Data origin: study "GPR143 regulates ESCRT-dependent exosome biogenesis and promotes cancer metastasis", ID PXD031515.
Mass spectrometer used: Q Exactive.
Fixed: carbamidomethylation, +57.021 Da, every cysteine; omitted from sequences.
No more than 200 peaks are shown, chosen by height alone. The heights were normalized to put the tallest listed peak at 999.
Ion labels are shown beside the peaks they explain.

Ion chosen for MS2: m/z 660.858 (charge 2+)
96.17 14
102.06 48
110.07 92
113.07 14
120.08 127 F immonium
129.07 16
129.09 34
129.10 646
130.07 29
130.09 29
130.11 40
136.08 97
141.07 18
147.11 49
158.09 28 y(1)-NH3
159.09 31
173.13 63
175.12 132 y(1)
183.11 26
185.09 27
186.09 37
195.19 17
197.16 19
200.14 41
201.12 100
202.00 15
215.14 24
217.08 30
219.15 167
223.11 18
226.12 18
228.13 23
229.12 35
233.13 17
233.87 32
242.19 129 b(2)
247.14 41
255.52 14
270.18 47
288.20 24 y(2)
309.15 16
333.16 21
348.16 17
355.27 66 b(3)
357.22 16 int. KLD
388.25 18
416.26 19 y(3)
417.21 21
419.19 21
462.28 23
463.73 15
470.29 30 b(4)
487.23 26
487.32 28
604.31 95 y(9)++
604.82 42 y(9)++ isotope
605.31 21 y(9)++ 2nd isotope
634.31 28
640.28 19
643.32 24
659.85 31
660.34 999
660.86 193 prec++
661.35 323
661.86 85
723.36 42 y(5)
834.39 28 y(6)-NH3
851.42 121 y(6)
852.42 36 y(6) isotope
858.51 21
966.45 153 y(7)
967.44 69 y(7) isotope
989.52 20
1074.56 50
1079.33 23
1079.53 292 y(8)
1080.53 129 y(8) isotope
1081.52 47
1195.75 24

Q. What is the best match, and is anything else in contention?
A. LKLDQCFQLR - almost certain

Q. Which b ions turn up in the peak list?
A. b2, b3 and b4.

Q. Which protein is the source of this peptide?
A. Kalirin (KALRN, O60229), residues 304 to 313; it is shared, with other genes numbering 1.

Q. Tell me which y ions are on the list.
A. y1, y2, y3, y5, y6, y7, y8 and y9.